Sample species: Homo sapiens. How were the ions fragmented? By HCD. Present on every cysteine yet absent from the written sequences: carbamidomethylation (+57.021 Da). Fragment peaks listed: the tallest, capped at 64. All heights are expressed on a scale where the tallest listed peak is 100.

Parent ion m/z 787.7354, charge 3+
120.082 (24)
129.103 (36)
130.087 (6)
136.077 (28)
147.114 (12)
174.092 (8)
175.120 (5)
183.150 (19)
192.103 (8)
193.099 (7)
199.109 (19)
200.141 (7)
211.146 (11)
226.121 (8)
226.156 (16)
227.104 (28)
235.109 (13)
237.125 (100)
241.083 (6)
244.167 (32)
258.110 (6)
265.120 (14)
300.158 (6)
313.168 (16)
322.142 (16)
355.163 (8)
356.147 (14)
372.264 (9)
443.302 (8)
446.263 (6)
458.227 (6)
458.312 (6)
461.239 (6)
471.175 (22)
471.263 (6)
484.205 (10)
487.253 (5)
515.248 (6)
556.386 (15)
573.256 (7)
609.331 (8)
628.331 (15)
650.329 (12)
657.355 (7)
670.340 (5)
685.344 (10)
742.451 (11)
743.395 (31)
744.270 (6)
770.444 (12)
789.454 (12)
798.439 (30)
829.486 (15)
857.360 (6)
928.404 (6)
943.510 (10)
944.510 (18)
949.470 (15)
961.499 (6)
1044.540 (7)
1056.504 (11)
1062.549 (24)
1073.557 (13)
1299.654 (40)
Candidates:
1) (+42.01)-YGLWKCVLPEEDSGELAKPK (99%)
Formula: C107H165N25O33S; Monoisotopic mass: 2360.1722 Da; Error: +5.1 ppm; Explained intensity: 41%; Observed mass: 2360.184 Da
Interpreted peaks: 1299.654: y12, 129.103: y1-18, 244.167: y2, 136.077: immonium Y, 1062.549: b8, 471.175: internal-PEED, 944.510: y9, 226.156: y2-18, 556.386: y5, 829.486: y8, 949.470: b7, 356.147: internal-PEE, 235.109: a2, 1073.557: y10, 650.329: y12(2+), 147.114: y1, 742.451: y7, 372.264: y3, 443.302: y4, 1044.540: b8-18, 300.158: internal-GEL, 130.087: y1-17